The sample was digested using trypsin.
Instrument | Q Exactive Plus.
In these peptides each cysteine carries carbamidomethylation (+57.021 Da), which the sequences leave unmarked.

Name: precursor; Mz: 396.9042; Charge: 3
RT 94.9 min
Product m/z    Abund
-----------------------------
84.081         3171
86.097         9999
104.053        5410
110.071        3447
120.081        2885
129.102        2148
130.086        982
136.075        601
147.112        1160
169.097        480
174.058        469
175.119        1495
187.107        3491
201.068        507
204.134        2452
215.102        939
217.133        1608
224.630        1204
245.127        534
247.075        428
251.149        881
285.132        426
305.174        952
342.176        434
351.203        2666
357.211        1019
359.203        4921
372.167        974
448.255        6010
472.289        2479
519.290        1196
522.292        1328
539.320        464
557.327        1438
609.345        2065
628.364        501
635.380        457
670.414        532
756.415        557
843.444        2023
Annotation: 84.08 [imm K-NH3] | 86.10 [imm L/I] | 120.08 [imm F] | 129.10 [y1-H2O] | 130.09 [y1-NH3] | 147.11 [y1] | 169.10 [int. AP] | 187.11 [y2-NH3] | 204.13 [y2] | 217.13 [int. PF-CO] | 224.63 [y4++] | 245.13 [int. PF] | 351.20 [y3] | 357.21 [b3] | 448.26 [y4] | 519.29 [y5] | 539.32 [b5-H2O] | 557.33 [b5] | 670.41 [b6]
Peptide: IKDLSLAPFGK
P(correct): 0.99
Mods: none
Molecular formula: C56H93N13O15
Error: -0.5 ppm
Cleavages seen: 7 of 10
Protein match: Adenosylhomocysteinase (PBANKA_1235600, A0A509AME3)
Precursor neutral mass: 1187.691 Da